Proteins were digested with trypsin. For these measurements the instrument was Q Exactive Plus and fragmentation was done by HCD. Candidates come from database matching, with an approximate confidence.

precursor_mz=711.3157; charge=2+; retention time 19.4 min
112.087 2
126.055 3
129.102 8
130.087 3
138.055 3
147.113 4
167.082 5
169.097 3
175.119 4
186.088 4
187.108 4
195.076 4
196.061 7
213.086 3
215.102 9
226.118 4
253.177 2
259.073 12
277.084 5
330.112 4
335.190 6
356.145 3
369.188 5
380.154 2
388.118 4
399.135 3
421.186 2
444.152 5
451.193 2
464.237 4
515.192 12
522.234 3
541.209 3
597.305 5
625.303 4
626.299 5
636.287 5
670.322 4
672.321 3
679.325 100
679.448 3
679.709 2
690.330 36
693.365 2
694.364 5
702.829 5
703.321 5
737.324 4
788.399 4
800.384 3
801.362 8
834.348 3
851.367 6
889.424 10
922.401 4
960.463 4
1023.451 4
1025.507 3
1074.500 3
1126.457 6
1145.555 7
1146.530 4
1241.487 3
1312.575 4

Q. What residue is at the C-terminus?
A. Residue: lysine (K).

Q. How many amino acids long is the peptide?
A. Peptide length = 13 residues.

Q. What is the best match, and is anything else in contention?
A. EM[+15.9949]ANAAQPEESTK (very high)

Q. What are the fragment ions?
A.
y6 690.330
b2-18 259.073
b5-18 515.192
y8 889.424
y1-18 129.102
y7-17 801.362
y11 1145.555
y3 335.190
b4-18 444.152
b2 277.084
y9 960.463
b3-18 330.112
y4 464.237
y1 147.113
y6-18 672.321
int. PEE 356.145
b2-64 213.086
y10 1074.500
y7-18 800.384
y1-17 130.087

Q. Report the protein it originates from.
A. Zinc finger CCCH domain-containing protein 8 (ZC3H8, Q8N5P1), residues 102 to 114.